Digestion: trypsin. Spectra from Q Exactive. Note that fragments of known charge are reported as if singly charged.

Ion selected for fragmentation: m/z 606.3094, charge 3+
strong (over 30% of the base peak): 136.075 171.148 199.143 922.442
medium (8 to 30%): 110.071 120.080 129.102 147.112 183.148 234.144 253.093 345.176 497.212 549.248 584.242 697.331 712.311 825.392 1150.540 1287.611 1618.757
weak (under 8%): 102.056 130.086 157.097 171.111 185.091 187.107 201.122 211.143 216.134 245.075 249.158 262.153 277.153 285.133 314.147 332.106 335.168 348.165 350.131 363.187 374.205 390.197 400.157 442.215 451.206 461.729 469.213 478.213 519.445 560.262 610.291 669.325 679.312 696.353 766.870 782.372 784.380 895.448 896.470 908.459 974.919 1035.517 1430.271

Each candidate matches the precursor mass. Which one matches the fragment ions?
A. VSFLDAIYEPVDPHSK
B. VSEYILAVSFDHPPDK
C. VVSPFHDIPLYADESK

Final answer: C, VVSPFHDIPLYADESK.

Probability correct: 0.99
Fragment ions:
| m/z | ion |
|---|---|
| 102.056 | imm. E |
| 110.071 | imm. H |
| 120.080 | imm. F |
| 129.102 | y1-18 |
| 130.086 | y1-17 |
| 136.075 | imm. Y |
| 147.112 | y1 |
| 157.097 | int. SP-28 |
| 171.148 | a2 |
| 183.148 | int. IP-28 |
| 185.091 | int. SP |
| 187.107 | int. VS |
| 199.143 | b2 |
| 211.143 | int. IP |
| 216.134 | y2-18 |
| 234.144 | y2 |
| 245.075 | int. DE |
| 249.158 | int. LY-28 |
| 253.093 | int. HD |
| 277.153 | int. LY |
| 285.133 | int. FH |
| 332.106 | int. DES |
| 345.176 | y3-18 |
| 350.131 | int. YAD |
| 363.187 | y3 |
| 374.205 | int. PLY |
| 400.157 | int. FHD |
| 461.729 | y8(2+) |
| 469.213 | int. SPFH |
| 478.213 | y4 |
| 497.212 | int. PFHD |
| 549.248 | y5 |
| 610.291 | int. PFHDI |
| 712.311 | y6 |
| 782.372 | b7 |
| 825.392 | y7 |
| 895.448 | b8 |
| 922.442 | y8 |
| 1035.517 | y9 |
| 1150.540 | y10 |
| 1287.611 | y11 |
| 1618.757 | y14 |